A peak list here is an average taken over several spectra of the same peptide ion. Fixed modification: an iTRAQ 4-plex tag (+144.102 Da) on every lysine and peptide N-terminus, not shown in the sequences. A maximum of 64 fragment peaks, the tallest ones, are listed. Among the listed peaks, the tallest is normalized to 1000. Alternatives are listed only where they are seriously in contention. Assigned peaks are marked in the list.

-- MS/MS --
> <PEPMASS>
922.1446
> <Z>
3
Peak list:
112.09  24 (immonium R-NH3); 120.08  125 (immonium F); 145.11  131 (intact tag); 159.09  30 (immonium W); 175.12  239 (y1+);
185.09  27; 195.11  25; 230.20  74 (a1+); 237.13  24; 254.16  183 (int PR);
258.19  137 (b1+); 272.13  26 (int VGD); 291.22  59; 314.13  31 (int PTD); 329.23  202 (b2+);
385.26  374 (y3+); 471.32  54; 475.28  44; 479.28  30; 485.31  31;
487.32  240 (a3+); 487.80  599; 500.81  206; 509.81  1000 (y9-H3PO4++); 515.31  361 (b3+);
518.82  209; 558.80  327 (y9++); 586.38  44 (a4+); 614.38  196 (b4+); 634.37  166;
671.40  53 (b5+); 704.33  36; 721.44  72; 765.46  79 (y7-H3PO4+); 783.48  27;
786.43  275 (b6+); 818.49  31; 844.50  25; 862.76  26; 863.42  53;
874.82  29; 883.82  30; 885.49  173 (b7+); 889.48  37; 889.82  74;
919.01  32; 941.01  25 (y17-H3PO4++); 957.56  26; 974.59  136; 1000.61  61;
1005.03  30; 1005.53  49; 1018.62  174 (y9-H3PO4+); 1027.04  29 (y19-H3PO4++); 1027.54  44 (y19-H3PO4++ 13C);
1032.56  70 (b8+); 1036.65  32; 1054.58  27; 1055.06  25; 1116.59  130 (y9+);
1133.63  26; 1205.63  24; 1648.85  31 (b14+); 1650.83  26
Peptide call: LAWVGDVFTTTPTDPRPLTS[Phospho]PLR (confidence 0.95)
Modified residues: phosphorylation on S20
Chemical formula: C120[13C]3H195N31[15N]O38P
Calculated monoisotopic mass: 2763.4119 Da
Share of listed intensity explained: 67%
Protein: Protein PRRC2A (Prrc2a, Q7TSC1)
Location: 789-811
Order not fixed by the main ion series: T9-D14, P15-S20, P21-L22

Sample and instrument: The sample was taken from Mus musculus. The technique used to fragment the peptides was HCD.